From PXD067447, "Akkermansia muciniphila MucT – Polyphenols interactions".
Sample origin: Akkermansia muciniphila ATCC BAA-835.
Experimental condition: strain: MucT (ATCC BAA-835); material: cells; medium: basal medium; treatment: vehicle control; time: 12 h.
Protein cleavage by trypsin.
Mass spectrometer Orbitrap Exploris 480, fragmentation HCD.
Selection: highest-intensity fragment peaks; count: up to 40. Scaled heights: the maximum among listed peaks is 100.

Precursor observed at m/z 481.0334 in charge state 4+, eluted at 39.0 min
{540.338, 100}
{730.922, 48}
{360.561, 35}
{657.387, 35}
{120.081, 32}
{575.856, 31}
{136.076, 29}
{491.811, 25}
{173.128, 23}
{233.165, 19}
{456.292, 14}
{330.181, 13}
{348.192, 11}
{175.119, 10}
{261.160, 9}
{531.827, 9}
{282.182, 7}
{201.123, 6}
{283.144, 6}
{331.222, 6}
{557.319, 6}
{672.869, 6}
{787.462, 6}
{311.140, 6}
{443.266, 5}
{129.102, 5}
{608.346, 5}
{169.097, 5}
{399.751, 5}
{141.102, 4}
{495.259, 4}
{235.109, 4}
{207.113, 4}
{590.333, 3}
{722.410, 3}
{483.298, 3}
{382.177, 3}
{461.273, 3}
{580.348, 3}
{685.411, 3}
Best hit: IFSIFYAPALLKPERR (prob. 99%)
Formula: C93H145N23O21
Calculated mass: 1920.0985 Da
Error: +3.1 ppm
Intensity explained: 98%
Bonds covered: 13 of 15
From protein: Sulfatase (Amuc_1118, B2UR59)
Taxon: Akkermansia muciniphila
Measured neutral mass: 1920.104 Da
Stretches of unproven order: I1-F2, P13-E14
Identified fragments: 120.08 immonium F, 136.08 immonium Y, 141.10 internal AP-CO, 169.10 internal AP, 173.13 internal SI-CO, 175.12 y1, 201.12 internal SI, 207.11 internal FS-CO, 233.17 a2, 235.11 internal FS, 261.16 b2, 282.18 internal PAL, 283.14 internal FY-CO, 311.14 internal FY, 330.18 b3-H2O, 331.22 y2, 348.19 b3, 360.56 y9^3+, 382.18 internal FYA, 399.75 y6^2+, 443.27 b4-H2O, 456.29 y7^2+, 461.27 b4, 483.30 y8-NH3^2+, 491.81 y8^2+, 495.26 internal FSIF, 531.83 y9-NH3^2+, 540.34 y9^2+, 557.32 y4, 575.86 y10^2+, 580.35 a5, 590.33 b5-H2O, 608.35 b5, 657.39 y11^2+, 685.41 y5, 730.92 y12^2+, 787.46 y13^2+